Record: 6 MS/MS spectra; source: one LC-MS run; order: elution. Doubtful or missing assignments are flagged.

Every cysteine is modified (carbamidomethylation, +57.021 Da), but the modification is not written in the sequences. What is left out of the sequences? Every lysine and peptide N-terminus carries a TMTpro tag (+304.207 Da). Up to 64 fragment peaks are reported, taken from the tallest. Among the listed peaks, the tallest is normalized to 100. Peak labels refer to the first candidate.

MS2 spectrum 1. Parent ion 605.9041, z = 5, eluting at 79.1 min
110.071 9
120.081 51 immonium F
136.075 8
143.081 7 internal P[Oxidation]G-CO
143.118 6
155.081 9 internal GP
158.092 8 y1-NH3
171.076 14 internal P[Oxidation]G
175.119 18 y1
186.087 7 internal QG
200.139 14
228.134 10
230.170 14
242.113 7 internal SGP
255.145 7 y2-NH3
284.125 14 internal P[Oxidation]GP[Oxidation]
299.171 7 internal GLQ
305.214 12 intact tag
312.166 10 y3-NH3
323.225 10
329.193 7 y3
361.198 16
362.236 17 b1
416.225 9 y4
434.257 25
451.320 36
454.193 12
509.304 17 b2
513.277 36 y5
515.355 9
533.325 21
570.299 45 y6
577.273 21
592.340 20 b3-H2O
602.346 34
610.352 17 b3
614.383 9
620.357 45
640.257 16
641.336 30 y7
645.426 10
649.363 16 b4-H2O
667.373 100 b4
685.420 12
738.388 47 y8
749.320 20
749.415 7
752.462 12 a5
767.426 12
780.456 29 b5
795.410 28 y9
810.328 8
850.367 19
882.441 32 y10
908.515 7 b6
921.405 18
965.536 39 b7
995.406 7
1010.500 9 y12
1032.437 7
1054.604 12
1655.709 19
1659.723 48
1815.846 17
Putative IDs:
#1 GFTGLQGLP[Oxidation]GPP[Oxidation]GP[Oxidation]SGDQGASGPAGPSGPR, unlikely
#2 GFTGLQGLP[Oxidation]GP[Oxidation]P[Oxidation]GPSGDQGASGPAGPSGPR, unlikely
These differ only in where the modification sits.
Observed mass: 3024.484 Da

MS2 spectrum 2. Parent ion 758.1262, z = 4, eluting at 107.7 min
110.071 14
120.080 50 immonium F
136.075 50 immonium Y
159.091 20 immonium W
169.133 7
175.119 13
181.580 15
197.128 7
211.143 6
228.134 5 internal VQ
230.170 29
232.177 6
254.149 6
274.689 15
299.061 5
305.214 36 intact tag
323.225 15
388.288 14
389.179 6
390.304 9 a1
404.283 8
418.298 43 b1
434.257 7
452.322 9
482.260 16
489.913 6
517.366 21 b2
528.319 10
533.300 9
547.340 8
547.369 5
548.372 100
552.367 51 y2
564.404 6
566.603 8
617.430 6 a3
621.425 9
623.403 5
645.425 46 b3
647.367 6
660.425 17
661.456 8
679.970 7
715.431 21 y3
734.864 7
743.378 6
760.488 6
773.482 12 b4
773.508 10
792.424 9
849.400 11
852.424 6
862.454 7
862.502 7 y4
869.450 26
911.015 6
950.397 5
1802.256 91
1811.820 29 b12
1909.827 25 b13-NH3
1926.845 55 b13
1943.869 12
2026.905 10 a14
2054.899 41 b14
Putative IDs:
#1 LVQQWNLQDNDDDQLFYTK + a calcium ion in place of two protons (+37.947 Da) (site open), probable
Observed mass: 3028.476 Da

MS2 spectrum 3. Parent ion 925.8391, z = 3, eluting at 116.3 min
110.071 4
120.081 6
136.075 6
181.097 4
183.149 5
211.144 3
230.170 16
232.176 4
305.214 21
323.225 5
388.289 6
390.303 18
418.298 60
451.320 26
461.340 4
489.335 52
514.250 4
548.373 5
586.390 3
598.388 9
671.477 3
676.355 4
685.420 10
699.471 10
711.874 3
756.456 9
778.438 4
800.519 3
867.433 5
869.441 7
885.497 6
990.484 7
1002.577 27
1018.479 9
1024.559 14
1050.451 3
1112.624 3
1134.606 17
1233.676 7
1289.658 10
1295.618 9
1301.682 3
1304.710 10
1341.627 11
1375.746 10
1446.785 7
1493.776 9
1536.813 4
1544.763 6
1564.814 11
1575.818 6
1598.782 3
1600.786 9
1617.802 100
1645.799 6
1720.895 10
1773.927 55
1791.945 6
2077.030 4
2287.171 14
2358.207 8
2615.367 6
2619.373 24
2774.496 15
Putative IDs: not identified
Observed mass: 2774.495 Da

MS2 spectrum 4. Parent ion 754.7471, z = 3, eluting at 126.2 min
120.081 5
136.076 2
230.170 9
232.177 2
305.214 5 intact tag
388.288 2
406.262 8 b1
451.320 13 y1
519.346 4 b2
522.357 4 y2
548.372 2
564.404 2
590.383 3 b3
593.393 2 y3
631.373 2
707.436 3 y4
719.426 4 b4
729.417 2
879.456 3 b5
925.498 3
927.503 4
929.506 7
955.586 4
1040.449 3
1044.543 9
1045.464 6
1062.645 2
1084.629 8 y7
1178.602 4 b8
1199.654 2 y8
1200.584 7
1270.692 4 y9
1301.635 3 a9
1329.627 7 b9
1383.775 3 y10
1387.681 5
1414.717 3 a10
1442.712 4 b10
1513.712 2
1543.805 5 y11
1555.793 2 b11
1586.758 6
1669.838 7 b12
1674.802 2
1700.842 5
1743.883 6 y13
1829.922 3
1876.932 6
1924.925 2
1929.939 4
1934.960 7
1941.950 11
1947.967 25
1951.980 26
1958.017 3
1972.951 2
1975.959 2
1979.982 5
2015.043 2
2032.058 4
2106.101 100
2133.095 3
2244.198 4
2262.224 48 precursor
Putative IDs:
#1 TIAECLADELINAAK and a sodium ion in place of a proton (+21.982 Da), position not fixed by the fragments, probable
Observed mass: 2261.219 Da

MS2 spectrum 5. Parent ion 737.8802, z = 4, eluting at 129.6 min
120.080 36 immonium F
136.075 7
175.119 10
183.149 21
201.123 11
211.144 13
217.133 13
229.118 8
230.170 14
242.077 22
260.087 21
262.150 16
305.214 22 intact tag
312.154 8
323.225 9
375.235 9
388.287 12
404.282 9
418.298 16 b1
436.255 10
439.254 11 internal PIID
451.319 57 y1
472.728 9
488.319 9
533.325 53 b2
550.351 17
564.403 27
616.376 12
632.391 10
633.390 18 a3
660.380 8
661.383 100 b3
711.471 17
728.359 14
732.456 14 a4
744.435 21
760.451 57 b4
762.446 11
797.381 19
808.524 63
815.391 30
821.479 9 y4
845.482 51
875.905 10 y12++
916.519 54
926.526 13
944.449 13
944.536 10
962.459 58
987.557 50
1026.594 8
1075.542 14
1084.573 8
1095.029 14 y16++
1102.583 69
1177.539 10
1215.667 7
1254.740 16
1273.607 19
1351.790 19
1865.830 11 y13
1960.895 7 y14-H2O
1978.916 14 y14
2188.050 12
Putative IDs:
#1 IDQVPIIDVMINDFGDQNQK plus a calcium ion in place of two protons (+37.947 Da), site not determined, possible
Observed mass: 2947.492 Da

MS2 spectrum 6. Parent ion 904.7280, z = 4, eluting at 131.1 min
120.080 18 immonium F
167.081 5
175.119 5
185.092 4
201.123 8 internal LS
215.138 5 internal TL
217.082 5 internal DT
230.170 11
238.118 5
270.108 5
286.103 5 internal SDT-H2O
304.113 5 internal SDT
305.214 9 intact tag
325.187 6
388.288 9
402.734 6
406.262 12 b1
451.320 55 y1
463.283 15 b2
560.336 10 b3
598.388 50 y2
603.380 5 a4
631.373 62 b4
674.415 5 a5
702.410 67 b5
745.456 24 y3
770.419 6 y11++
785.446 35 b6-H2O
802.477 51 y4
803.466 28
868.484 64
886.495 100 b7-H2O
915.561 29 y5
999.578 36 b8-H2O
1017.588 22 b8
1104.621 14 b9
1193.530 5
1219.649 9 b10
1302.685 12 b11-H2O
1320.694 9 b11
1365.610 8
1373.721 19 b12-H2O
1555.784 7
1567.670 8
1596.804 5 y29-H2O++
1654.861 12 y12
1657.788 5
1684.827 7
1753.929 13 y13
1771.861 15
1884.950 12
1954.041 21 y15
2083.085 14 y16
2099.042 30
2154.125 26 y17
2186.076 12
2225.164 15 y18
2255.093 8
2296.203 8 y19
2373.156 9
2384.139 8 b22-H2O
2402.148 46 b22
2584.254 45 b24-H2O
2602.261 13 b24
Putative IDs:
#1 TGPAATTLSDTAAAESLVDSSEVTVIGFFK with a sodium ion in place of a proton (+21.982 Da); the site is not settled, probable
Observed mass: 3614.883 Da

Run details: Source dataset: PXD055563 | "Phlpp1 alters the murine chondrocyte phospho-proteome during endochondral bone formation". Sample species: Mus musculus. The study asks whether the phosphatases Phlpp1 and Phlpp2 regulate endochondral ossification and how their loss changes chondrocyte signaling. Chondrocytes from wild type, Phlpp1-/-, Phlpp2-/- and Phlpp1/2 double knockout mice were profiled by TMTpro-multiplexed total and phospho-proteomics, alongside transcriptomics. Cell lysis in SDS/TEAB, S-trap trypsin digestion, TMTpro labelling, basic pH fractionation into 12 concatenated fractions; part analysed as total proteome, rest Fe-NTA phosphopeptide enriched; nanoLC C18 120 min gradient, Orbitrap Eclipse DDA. Recorded for this sample: material: chondrocytes; extract: total protein (unenriched); fraction: 06. Proteolysis was carried out with trypsin.